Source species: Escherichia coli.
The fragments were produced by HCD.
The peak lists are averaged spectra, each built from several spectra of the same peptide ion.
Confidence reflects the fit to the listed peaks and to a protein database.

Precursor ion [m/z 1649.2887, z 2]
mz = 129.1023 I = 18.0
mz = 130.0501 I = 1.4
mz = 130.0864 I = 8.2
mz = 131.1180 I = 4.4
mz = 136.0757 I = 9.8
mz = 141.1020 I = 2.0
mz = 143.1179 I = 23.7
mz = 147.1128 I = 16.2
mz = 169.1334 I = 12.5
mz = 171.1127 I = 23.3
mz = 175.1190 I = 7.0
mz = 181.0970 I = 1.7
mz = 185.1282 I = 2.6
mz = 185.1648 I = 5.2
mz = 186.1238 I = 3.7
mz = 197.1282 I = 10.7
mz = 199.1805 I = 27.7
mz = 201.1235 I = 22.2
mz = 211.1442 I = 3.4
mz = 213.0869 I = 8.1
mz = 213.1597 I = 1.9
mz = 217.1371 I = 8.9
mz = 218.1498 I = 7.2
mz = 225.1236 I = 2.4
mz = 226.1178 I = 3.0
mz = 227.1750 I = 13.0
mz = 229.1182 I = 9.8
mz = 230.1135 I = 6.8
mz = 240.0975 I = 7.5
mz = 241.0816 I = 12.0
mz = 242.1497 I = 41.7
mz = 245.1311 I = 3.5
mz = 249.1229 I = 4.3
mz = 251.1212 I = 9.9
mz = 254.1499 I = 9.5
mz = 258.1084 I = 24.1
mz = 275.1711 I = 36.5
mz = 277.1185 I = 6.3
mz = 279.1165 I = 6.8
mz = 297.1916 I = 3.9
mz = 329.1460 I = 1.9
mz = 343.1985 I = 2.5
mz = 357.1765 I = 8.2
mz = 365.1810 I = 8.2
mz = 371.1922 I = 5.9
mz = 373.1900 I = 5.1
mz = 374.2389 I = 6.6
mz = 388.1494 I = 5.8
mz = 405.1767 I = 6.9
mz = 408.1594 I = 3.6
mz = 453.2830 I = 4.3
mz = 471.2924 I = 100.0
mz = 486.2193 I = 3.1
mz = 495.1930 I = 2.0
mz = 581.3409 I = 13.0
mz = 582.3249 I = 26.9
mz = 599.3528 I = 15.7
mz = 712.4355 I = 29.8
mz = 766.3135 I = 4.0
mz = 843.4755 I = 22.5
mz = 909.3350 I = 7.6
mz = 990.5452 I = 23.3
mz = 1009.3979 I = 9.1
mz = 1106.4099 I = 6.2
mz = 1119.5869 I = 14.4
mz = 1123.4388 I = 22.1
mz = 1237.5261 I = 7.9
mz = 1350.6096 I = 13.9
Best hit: VPMM[Oxidation]NIINGGEHADNNVDIQEFMIQPVGAK
Assignment confidence: uncertain
Other candidates: VPM[Oxidation]MNIINGGEHADNNVDIQEFMIQPVGAK (outside chance)
Fragment matches (best match):
y1+: 147.1128
y2+: 218.1498
y3+: 275.1711
y4+: 374.2389
y5+: 471.2924
y6+: 599.3528
y7+: 712.4355
y8+: 843.4755
y9+: 990.5452
y10+: 1119.5869
b2+: 197.1282
y1-H2O+: 129.1023
y1-NH3+: 130.0864
y2-NH3+: 201.1235
y6-NH3+: 582.3249
a2+: 169.1334
II-CO internal: 199.1805
MI-CO internal: 217.1371
QP internal: 226.1178
II internal: 227.1750
DI internal: 229.1182
QE-CO internal: 230.1135
QE-H2O internal: 240.0975
IQ internal: 242.1497
MI internal: 245.1311
EF-CO internal: 249.1229
FM-CO internal: 251.1212
PVG internal: 254.1499
QE internal: 258.1084
EF internal: 277.1185
FM internal: 279.1165
NVD internal: 329.1460
DIQ internal: 357.1765
IQE internal: 371.1922
MIQ internal: 373.1900
QEF internal: 405.1767
EFM internal: 408.1594
DIQE internal: 486.2193